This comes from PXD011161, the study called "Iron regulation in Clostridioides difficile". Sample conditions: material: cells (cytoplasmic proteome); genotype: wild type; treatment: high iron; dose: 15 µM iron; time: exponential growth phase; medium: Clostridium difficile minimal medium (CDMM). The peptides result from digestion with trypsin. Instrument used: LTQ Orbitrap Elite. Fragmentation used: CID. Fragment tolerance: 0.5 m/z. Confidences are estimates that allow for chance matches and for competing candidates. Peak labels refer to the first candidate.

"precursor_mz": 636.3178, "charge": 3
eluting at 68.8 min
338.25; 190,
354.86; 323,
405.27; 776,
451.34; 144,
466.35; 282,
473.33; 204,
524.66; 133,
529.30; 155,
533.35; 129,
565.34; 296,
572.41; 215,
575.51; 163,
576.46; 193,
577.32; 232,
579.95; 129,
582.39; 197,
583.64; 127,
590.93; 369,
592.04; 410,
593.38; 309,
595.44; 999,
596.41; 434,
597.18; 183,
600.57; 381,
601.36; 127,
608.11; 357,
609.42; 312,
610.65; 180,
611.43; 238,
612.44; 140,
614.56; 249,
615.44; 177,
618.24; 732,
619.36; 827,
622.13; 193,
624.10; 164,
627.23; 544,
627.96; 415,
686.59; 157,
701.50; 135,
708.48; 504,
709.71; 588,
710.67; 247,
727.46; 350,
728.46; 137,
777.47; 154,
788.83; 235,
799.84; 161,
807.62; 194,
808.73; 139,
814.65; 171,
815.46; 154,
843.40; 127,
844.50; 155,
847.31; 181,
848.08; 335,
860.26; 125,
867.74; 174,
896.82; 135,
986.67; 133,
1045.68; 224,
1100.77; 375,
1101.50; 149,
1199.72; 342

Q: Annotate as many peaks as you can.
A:
mz,ion
595.44,y4
708.48,y5
596.41,y4+i
600.57,b11^2
590.93,y9^2
727.46,b7
1199.72,b11
354.86,y5^2
466.35,y3
611.43,b6-NH3
807.62,y6
338.25,y2
847.31,y14^2
529.30,b5
728.46,b7+i
533.35,y8^2

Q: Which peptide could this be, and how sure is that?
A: VDNSLVVDEEVIEQYR 0.99

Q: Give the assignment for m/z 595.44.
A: m/z 595.44, ion y4, the last 4 residues (EQYR), charge 1+.

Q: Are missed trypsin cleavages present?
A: No.

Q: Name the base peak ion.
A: What appears at m/z 595.44 is y4, namely the last 4 residues (EQYR), charge 1+.